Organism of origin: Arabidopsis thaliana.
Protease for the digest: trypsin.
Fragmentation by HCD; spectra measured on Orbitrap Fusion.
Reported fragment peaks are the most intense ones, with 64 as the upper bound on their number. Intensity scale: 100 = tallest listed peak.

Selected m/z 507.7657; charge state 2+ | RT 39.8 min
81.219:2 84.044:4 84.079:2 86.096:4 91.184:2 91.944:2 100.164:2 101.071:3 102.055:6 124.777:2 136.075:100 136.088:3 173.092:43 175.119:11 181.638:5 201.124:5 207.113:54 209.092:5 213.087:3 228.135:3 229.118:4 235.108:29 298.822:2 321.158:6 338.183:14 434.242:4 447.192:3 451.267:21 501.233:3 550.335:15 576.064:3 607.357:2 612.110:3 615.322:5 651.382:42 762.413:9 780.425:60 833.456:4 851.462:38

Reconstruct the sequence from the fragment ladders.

With a charge of 2+, the precursor at m/z 507.7657 amounts to 1013.517 Da as a neutral molecule.

y series, C-terminal residue first, counted from water plus a proton (19.018):
y1 175.119: +156.101 = R
y2 338.183: +163.064 = Y
y3 451.267: +113.084 = L/I
y4 550.335: +99.068 = V
y5 651.382: +101.047 = T
y6 780.425: +129.043 = E
y7 851.462: +71.037 = A
Mass difference, last y ion to MH+: 163.06 = Y

The sequence assigned to this spectrum is YAETVIYR, and its computed mass is 1013.518 Da. The steps do not tell L from I, so the letters chosen there are not shown by the ladders.

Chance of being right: 99%
Marked peaks: immonium Y at 136.075 | y6 at 780.425 | a2 at 207.113 | y5 at 651.382 | y7 at 851.462 | b2 at 235.108 | y3 at 451.267 | y4 at 550.335 | y2 at 338.183 | y1 at 175.119 | y6-18 at 762.413 | immonium E at 102.055 | y2-17 at 321.158 | internal TV at 201.124 | immonium L/I at 86.096 | immonium E-18 at 84.044 | y3-17 at 434.242 | y7-18 at 833.456 | b4-18 at 447.192